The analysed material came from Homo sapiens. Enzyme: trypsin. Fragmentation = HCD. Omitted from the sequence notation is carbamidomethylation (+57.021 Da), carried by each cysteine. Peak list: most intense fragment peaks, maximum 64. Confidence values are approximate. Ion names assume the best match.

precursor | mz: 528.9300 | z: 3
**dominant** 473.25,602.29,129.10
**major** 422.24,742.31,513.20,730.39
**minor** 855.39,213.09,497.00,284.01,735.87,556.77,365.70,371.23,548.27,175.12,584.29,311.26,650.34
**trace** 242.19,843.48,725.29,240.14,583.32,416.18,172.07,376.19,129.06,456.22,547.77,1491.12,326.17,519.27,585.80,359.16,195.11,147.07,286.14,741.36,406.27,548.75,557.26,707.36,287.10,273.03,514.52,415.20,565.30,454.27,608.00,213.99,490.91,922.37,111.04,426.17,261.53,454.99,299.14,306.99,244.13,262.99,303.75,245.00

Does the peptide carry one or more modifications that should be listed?
Nope.

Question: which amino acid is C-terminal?
Arginine (R).

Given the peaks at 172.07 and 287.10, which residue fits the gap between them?
The match is aspartate (D): gap 115.03, residue mass 115.03.

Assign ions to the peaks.
y_1 +R: 175.12
y_3 +SN: 376.19
y_4 +P: 473.25
y_5 +E: 602.29
y_6 +K: 730.39
y_6^2+: 365.70
y_7 +L: 843.48
y_7^2+: 422.24
y_10^2+ +DPD: 585.80
y_12^2+ +DK: 707.36
y_13^2+ +G: 735.87
y_13^3+: 490.91
b_2 +NG: 172.07
b_3 +D: 287.10
b_4 +K: 415.20
b_7 +DPD: 742.31
b_8 +L: 855.39
b_10^2+ +KE: 556.77
y_4-NH3: 456.22
y_5-H2O: 584.29
y_9-H2O^2+: 519.27
b_5-NH3: 513.20
b_7-NH3: 725.29
b_10-H2O^2+: 547.77
internal DP: 213.09
internal LK: 242.19
internal DK: 244.13
internal PSN: 299.14
internal PDL: 326.17
internal DKD: 359.16
internal LKE: 371.23
internal GDKD: 416.18
internal PDLK: 454.27
internal PDLKE: 583.32

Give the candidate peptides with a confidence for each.
1. NGDKDPDLKEPSNR, probability 99%